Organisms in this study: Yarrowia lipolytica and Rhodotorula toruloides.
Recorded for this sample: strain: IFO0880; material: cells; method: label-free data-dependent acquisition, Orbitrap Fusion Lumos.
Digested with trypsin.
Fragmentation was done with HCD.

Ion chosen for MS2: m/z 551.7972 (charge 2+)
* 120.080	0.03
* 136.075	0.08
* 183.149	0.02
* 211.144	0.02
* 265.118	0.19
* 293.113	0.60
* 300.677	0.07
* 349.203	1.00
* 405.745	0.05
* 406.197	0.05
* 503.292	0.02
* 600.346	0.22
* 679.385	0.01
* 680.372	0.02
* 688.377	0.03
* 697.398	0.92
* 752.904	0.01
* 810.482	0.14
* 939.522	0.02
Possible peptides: {"YEIPPASIGR": "very high"}
PTMs: none | Formula: C50H79N13O15 | Precursor mass error: -1.8 ppm | Bonds covered: 5 of 9 | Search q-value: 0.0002 | Order not shown by the fragments: A6-R10
Assignments: 136.08 Imm-Y | 183.15 IP-CO internal | 211.14 IP internal | 265.12 a2 | 293.11 b2 | 300.68 y6²⁺ | 349.20 y7²⁺ | 405.75 y8²⁺ | 406.20 b3 | 503.29 y5 | 600.35 y6 | 679.39 y7-H2O | 680.37 y7-NH3 | 697.40 y7 | 810.48 y8 | 939.52 y9